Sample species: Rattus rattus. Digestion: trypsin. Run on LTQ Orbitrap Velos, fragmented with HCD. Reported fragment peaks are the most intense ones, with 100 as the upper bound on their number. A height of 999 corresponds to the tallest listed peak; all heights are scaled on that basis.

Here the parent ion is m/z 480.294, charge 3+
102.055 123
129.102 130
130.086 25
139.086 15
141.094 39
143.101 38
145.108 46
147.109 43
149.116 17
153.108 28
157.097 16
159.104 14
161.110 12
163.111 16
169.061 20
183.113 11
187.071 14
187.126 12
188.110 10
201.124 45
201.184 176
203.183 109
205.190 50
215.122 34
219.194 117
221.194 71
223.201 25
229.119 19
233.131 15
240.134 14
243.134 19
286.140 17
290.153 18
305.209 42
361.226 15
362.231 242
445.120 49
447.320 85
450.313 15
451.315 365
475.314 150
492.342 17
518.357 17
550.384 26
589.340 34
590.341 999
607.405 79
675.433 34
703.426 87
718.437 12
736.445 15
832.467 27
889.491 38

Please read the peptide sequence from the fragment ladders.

The precursor's neutral mass is 1437.860 Da, given m/z 480.294 and charge 3+.

Stepping through the y ions from the C-terminus, beginning from water plus a proton (19.018):
y1 451.315: +432.297 = K(+304.21)
y2 550.384: +99.069 = V
y3 607.405: +57.021 = G
y4 736.445: +129.040 = E
The gap from the last y ion to the whole peptide (MH+) is 702.42, which corresponds to a gap, left open

b ions read from the N-terminal end; the starting point is a proton (1.007):
b1 362.231: +361.224 = G with the terminal +304.21
b2 475.314: +113.083 = L/I
b3 590.341: +115.027 = D
b4 703.426: +113.085 = L/I
b5 832.467: +129.041 = E
b6 889.491: +57.024 = G
From the final b ion to the full peptide (MH+, water subtracted): 531.37 = maybe K(+304.21) + V; order not shown

Result: [+304.2054]-GLDIEGVK[+304.2054], 1437.865 Da (calculated). The mass differences alone cannot distinguish L from I.

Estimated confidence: very strong, 99%
Annotated peaks: 102.055 (imm E), 129.102 (internal-GV-CO), 157.097 (internal-GV), 169.061 (internal-EG-H2O), 187.071 (internal-EG), 201.124 (internal-LD-CO), 229.119 (internal-LD), 243.134 (internal-IE), 286.140 (internal-EGV), 305.209 (cleaved tag), 362.231 (b1), 447.320 (a2), 451.315 (y1), 475.314 (b2), 550.384 (y2), 590.341 (b3), 607.405 (y3), 675.433 (a4), 703.426 (b4), 718.437 (y4-H2O), 736.445 (y4), 832.467 (b5), 889.491 (b6)